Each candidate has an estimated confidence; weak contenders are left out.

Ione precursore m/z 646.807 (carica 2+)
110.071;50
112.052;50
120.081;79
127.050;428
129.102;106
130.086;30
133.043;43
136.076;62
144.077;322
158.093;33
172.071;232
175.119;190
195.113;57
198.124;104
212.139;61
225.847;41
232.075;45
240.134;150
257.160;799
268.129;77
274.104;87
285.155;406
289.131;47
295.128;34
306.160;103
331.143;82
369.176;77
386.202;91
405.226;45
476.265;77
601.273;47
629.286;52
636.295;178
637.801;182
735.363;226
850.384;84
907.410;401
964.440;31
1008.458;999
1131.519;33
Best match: [Carbamidomethyl]-NLTGDVC[Carbamidomethyl]AVMR
Probability correct: 80%
Fragment annotation: imm(C(cam)) (133.043), a1 (144.077), y1-NH3 (158.093), b1 (172.071), y1 (175.119), internal-C[Carbamidomethyl]A (232.075), a2 (257.160), b2-NH3 (268.129), internal-TGD (274.104), b2 (285.155), y2-NH3 (289.131), y2 (306.160), internal-VC[Carbamidomethyl]A (331.143), b3-NH3 (369.176), b3 (386.202), y3 (405.226), y4 (476.265), y5 (636.295), precursor-H2O^2 (637.801), y6 (735.363), y7 (850.384), y8 (907.410), y9 (1008.458)

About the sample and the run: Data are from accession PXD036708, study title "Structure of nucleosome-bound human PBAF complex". The sample was sourced from Homo sapiens. The proteins underwent trypsin digestion. The mass spectrometer used was Q Exactive, with HCD as the fragmentation method.